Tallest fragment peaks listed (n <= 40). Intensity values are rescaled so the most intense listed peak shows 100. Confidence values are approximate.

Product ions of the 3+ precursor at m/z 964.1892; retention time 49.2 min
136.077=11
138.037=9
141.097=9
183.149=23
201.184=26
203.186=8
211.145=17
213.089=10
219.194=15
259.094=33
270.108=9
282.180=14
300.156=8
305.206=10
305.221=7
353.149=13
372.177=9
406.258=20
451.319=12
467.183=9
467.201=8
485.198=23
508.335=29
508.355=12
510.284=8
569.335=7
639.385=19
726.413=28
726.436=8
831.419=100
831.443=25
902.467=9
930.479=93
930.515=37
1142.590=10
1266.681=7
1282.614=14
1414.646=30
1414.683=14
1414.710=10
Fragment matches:
- 136.077: imm(Y)
- 183.149: internal-PI-CO
- 211.145: internal-PI
- 213.089: internal-PD
- 270.108: internal-PDG
- 282.180: internal-PIA
- 300.156: internal-ALD
- 406.258: b1
- 451.319: y1
- 485.198: internal-PDGTN
- 508.335: y2
- 569.335: b2
- 639.385: y3
- 726.413: y4
- 831.419: b4
- 930.479: b5
- 1266.681: y9
- 1282.614: b9-H2O
- 1414.683: b10
Possible peptides:
  (itraq8)-TYFDVPDGTNPIALDLQSMGK(itraq8) (99%)
PTMs: an iTRAQ 8-plex tag on the N-terminus and an iTRAQ 8-plex tag on K21
Molecular formula: C115[13C]14H204N30[15N]2O40S
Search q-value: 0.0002
Measured neutral mass: 2889.546 Da

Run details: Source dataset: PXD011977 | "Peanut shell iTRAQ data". The sample was sourced from Arachis hypogaea. Proteins were subjected to digestion with trypsin. Data acquired on TripleTOF 5600.